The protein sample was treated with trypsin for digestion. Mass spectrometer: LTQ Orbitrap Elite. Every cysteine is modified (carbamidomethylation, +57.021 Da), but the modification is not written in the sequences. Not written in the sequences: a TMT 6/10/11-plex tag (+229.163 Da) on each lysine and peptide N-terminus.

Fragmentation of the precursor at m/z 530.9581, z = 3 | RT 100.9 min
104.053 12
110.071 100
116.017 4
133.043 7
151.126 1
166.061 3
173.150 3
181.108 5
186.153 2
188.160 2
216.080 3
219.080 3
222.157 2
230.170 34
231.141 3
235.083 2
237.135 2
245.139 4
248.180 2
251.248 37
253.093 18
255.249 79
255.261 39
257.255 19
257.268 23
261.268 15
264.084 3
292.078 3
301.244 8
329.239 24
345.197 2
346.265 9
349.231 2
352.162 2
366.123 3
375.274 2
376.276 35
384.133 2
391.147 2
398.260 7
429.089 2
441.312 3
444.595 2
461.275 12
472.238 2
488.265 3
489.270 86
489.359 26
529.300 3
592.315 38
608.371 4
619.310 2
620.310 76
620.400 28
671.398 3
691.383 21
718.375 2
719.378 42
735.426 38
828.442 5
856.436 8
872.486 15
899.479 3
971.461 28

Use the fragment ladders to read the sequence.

From precursor m/z 530.9581 and charge 3+, the neutral mass comes to 1589.852 Da.

y series (read from the C-terminus; start 19.018, water plus a proton):
y1 376.276: +357.258 = K(+229.16)
y2 489.359: +113.083 = L/I
y3 620.400: +131.041 = M
y4 735.426: +115.026 = D
y5 872.486: +137.060 = H
The gap from the last y ion to the whole peptide (MH+) is 718.37, which corresponds to an unread stretch

b series, N-terminal residue first, counted from a proton (1.007):
b1 329.239: +328.232 = V with the terminal +229.16
b2 489.270: +160.031 = C(+57.02)
b3 620.310: +131.040 = M
b4 719.378: +99.068 = V
b5 856.436: +137.058 = H
b6 971.461: +115.025 = D
Delta (MH+ - H2O - last b): 601.39 = an unread stretch

Answer: the peptide is VCMVHDMLK, with calculated mass 1589.850 Da. The steps do not tell L from I, so the letters chosen there are not shown by the ladders.

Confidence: firm, 99%
Peaks accounted for:
376.276	y1
489.359	y2
620.400	y3
735.426	y4
872.486	y5
329.239	b1
489.270	b2
620.310	b3
719.378	b4
856.436	b5
971.461	b6
301.244	a1
461.275	a2
592.315	a3
691.383	a4
828.442	a5
237.135	internal-VH
253.093	internal-HD
264.084	internal-CM-CO
292.078	internal-CM
352.162	internal-VHD
384.133	internal-HDM
391.147	internal-CMV
104.053	immonium M
110.071	immonium H
133.043	immonium C(cam)
230.170	tag ion